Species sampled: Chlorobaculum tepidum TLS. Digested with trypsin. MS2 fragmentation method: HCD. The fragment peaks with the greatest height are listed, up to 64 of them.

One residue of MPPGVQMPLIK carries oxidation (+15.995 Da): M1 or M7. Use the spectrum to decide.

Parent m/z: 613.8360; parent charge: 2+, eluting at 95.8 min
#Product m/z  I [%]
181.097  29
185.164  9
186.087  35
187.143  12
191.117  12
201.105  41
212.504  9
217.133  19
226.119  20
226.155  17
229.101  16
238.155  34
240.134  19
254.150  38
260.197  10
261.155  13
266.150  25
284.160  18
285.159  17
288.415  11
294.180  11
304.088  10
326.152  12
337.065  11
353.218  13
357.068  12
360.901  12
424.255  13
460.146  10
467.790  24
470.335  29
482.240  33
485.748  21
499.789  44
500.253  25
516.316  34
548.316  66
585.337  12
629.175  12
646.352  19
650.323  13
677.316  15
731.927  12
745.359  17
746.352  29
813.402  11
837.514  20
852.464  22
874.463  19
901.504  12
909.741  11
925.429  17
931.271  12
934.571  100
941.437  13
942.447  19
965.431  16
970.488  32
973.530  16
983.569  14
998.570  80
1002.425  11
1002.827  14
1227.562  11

The assignment to M7 agrees with y_9^2+ at 499.789, y_10^2+ at 548.316 and y_9 at 998.570, while the assignment to M1 does not. With the modification at M7, the peptide reads MPPGVQM[Oxidation]PLIK.

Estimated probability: 99%
Fragment ions:
- 260.197: y_2
- 470.335: y_4
- 998.570: y_9
- 499.789: y_9^2+
- 548.316: y_10^2+
- 229.101: b_2
- 326.152: b_3
- 482.240: b_5
- 837.514: y_8-64
- 934.571: y_9-64
- 467.790: y_9-64^2+
- 516.316: y_10-64^2+
- 201.105: a_2
- 254.150: internal-PGV